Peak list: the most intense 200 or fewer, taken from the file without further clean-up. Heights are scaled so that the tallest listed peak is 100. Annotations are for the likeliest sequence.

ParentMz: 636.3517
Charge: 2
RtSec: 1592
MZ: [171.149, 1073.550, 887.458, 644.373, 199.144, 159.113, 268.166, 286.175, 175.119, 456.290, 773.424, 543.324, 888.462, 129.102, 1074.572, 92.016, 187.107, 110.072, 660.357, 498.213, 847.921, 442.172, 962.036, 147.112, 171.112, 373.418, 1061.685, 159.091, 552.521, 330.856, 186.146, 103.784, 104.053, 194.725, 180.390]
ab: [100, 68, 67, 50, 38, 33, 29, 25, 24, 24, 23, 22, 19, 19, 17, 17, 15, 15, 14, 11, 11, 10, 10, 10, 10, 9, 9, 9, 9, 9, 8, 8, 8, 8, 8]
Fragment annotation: 171.149 is a2 | 1073.550 is y10 | 887.458 is y8 | 644.373 is y6 | 199.144 is b2 | 159.113 is int(VS-CO) | 268.166 is b3-H2O | 286.175 is b3 | 175.119 is y1 | 456.290 is y4 | 543.324 is y5 | 888.462 is y8 iso1 | 187.107 is int(VS)
Leading candidate: VVSVNETSPIAR
Probability correct: 99%
Elemental formula: C54H94N16O19
Monoisotopic mass: 1270.6881 Da
Error: +0.6 ppm
From protein: Cytochrome b-c1 complex subunit 2, mitochondrial (LOC103510564, A0A3Q0J125)
Taxon: Diaphorina citri
Residues the ladder does not order: N5-E6, P9-A11

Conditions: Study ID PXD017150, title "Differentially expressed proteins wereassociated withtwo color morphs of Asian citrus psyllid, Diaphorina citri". This one is from Diaphorina citri. Protease for the digest: trypsin. Spectrometer: Q Exactive.